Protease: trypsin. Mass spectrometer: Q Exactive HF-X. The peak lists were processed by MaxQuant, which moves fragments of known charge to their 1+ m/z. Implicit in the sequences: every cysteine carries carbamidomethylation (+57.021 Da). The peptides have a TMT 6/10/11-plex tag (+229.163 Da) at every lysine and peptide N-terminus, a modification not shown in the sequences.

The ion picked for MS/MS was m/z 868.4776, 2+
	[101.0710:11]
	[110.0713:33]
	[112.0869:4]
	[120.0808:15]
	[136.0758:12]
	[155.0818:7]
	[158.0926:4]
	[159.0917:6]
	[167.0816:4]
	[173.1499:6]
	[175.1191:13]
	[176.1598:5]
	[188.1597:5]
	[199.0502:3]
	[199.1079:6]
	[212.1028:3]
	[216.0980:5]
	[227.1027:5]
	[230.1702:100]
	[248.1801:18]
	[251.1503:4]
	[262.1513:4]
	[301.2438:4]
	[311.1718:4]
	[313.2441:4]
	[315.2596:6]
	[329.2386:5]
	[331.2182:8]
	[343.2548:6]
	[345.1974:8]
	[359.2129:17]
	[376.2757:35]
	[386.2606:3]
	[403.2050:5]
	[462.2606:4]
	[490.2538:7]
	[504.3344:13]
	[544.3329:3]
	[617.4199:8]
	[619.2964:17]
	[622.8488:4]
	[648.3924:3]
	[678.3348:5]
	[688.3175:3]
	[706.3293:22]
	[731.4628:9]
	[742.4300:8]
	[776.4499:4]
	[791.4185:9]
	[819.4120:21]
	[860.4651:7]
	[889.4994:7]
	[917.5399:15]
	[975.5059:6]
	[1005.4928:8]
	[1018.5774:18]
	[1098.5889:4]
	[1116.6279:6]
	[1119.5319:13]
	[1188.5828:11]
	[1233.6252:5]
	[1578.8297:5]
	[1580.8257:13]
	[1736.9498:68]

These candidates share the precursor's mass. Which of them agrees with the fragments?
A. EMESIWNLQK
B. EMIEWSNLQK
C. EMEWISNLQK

Option A.

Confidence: 99%
Ion assignments:
mz,ion
101.07,imm Q
159.09,imm W
230.17,tag ion
331.22,a1
359.21,b1
376.28,y1
462.26,a2
490.25,b2
504.33,y2
617.42,y3
619.30,b3
678.33,a4
688.32,b4-H2O
706.33,b4
731.46,y4
791.42,a5
819.41,b5
917.54,y5
1005.49,b6
1119.53,b7